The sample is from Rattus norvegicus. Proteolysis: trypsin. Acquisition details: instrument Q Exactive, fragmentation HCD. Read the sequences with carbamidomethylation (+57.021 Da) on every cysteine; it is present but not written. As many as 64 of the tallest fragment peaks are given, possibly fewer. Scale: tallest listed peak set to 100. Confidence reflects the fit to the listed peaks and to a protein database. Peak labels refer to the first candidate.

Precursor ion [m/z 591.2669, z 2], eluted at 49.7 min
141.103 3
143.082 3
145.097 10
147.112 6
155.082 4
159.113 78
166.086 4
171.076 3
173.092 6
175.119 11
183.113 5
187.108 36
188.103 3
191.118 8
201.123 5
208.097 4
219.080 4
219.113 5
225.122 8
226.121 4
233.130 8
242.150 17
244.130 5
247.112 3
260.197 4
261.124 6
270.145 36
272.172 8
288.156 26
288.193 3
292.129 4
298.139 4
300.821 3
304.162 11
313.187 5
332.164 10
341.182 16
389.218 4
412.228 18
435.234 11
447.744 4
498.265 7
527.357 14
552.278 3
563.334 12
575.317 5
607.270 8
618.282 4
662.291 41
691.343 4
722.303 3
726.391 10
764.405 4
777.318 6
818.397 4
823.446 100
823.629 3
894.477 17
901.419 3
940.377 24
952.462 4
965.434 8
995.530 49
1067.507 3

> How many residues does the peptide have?
It contains 9 residues.

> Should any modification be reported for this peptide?
No, nothing to report.

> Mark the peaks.
175.119 y_1, 225.122 b_2-NH3, 242.150 b_2, 304.162 y_2, 662.291 y_5, 777.318 y_6, 940.377 y_7

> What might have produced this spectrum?
LQYDPTCER
ID confidence: 0.99
Probable second peptide in the scan: SVTAPYKYPR, 2+, precursor 591.32. Ions: 187.108 b_2, 272.172 y_2, 288.156 b_3, 435.234 y_3, 563.334 y_4, 726.391 y_5, 823.446 y_6, 894.477 y_7, 995.530 y_8